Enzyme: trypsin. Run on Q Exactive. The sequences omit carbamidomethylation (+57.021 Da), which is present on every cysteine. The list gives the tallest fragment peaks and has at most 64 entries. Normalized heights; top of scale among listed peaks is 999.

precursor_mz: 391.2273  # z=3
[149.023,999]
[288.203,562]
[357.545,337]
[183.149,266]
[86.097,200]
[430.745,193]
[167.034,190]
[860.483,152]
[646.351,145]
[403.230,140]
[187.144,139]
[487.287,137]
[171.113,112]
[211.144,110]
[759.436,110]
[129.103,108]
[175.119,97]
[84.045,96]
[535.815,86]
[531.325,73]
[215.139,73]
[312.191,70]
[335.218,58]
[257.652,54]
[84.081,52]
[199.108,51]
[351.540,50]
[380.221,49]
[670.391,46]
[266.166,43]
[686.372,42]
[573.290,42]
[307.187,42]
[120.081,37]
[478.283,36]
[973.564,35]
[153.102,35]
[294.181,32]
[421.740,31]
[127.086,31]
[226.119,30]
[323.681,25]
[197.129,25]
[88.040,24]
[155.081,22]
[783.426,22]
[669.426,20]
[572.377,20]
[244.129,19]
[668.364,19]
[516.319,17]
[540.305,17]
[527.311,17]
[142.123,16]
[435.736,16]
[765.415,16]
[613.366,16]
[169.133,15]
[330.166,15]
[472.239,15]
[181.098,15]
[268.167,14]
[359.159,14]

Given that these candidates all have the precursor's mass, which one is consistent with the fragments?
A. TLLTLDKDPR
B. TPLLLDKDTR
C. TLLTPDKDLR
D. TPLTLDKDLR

The answer is D.

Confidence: very strong
Peak identities: [(175.119, "y1+"), (288.203, "y2+"), (403.230, "y3+"), (531.325, "y4+"), (266.166, "y4++"), (646.351, "y5+"), (323.681, "y5++"), (759.436, "y6+"), (380.221, "y6++"), (860.483, "y7+"), (430.745, "y7++"), (973.564, "y8+"), (487.287, "y8++"), (535.815, "y9++"), (357.545, "y9+++"), (199.108, "b2+"), (312.191, "b3+"), (257.652, "y4-NH3++"), (421.740, "y7-H2O++"), (478.283, "y8-H2O++"), (181.098, "b2-H2O+"), (294.181, "b3-H2O+"), (171.113, "a2+"), (183.149, "int(PL-CO)"), (187.144, "int(LT-CO)"), (197.129, "int(LT-H2O)"), (211.144, "int(PL)"), (215.139, "int(LT)"), (244.129, "int(DK)"), (330.166, "int(TLD)"), (359.159, "int(DKD)"), (472.239, "int(LDKD)"), (540.305, "int(PLTLD)"), (84.081, "immonium K-NH3"), (86.097, "immonium L/I"), (88.040, "immonium D")]